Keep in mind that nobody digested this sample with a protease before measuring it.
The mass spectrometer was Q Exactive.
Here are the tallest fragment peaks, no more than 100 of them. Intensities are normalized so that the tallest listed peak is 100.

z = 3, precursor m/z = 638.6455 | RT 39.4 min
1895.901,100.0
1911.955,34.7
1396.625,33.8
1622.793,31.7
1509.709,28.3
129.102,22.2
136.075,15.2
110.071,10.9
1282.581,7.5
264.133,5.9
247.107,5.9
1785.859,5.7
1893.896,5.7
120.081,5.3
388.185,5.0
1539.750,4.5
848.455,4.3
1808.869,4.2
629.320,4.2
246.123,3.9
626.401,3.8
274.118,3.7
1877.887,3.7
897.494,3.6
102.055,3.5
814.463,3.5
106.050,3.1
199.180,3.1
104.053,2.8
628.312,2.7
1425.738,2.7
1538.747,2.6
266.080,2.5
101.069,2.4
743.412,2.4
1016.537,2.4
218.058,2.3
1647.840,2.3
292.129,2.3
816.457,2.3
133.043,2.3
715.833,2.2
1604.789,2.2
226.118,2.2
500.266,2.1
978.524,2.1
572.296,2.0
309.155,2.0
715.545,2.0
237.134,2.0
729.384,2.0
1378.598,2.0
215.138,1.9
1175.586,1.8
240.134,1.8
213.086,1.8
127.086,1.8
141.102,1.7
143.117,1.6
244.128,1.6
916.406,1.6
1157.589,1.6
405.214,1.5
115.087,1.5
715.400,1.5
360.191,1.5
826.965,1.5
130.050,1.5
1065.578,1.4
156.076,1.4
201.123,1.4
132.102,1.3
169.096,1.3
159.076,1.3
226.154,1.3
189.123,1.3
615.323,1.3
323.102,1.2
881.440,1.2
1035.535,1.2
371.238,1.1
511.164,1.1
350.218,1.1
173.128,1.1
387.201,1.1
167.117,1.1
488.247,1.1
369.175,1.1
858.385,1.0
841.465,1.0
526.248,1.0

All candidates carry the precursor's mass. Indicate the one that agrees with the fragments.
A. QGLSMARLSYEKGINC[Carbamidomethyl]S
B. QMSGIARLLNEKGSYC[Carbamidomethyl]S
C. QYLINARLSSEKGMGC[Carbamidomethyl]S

Answer: C

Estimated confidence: very strong
Identified fragments: 102.06 = E immonium, 104.05 = M immonium, 106.05 = y1, 133.04 = C(cam) immonium, 136.08 = Y immonium, 264.13 = a2, 266.08 = y2, 274.12 = b2-H2O, 292.13 = b2, 323.10 = y3, 387.20 = b3-H2O, 388.19 = b3-NH3, 405.21 = b3, 511.16 = y5, 841.47 = b7-H2O, 1282.58 = y12, 1378.60 = y13-H2O, 1396.63 = y13, 1509.71 = y14, 1604.79 = y15-H2O, 1622.79 = y15, 1785.86 = y16, 1808.87 = b16